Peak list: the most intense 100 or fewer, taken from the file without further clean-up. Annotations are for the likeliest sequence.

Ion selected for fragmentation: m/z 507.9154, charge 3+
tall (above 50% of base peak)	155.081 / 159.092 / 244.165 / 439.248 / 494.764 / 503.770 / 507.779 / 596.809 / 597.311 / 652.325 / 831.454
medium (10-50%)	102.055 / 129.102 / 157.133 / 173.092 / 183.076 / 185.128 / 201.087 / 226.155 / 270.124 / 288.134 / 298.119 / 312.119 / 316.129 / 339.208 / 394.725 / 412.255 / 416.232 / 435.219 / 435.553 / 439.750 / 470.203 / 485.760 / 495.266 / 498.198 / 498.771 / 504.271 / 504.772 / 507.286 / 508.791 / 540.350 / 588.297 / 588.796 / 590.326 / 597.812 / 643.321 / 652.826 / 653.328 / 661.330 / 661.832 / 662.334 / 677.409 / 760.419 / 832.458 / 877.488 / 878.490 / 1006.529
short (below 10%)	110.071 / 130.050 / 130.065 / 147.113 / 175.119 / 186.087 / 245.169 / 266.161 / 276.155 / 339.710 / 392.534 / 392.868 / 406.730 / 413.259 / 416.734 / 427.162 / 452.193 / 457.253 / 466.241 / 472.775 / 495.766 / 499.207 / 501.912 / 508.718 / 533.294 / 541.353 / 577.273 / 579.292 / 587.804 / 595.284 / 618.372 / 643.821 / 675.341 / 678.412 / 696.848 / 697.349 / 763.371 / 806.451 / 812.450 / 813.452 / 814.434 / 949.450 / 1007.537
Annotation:
147.113	y1 +K
244.165	y2 +P
412.255	y4 +PA
540.350	y5 +K
677.409	y6 +H
339.208	y6^2+
806.451	y7 +E
877.488	y8 +A
439.248	y8^2+
1006.529	y9 +E
503.770	y9^2+
596.809	y10^2+ +W
661.330	y11^2+ +E
696.848	y12^2+ +A
201.087	b2 +EA
129.102	y1-H2O
226.155	y2-H2O
394.725	y7-H2O^2+
494.764	y9-H2O^2+
587.804	y10-H2O^2+
588.297	y10-NH3^2+
652.325	y11-H2O^2+
183.076	b2-H2O
312.119	b3-H2O
498.198	b4-H2O
102.055	a1
173.092	a2
501.912	precursor-H2O^3+
266.161	int HK
288.134	int EW-CO
298.119	int EW-H2O
316.129	int EW
466.241	int AEHK
110.071	Imm-H
159.092	Imm-W
245.169	y2 iso1
339.710	y6^2+ iso1
413.259	y4 iso1
439.750	y8^2+ iso1
495.266	y9-H2O^2+ iso1
495.766	y9-H2O^2+ iso2
504.271	y9^2+ iso1
504.772	y9^2+ iso2
541.353	y5 iso1
588.796	y10-NH3^2+ iso1
597.311	y10^2+ iso1
597.812	y10^2+ iso2
652.826	y11-H2O^2+ iso1
653.328	y11-H2O^2+ iso2
661.832	y11^2+ iso1
662.334	y11^2+ iso2
678.412	y6 iso1
697.349	y12^2+ iso1
878.490	y8 iso1
1007.537	y9 iso1
Best candidate: EAEWEAEHKPAPK 99%
PTMs: none
Calculated mass: 1520.7260 Da
Precursor mass error: -1.0 ppm
Cleavages seen: 11 of 12
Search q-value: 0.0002
From protein: NADH-quinone oxidoreductase subunit B (nuoB, A0A0H5BMP9)
Protein positions: 221-233
Organism: Prevotella intermedia
Observed mass: 1520.724 Da

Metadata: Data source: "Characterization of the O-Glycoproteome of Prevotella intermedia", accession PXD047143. Sample source (organism): Prevotella intermedia ATCC 25611 = DSM 20706. The sample: strain: ATCC 25611. Protease for the digest: trypsin. Mass spectrometer used: Orbitrap Fusion Lumos.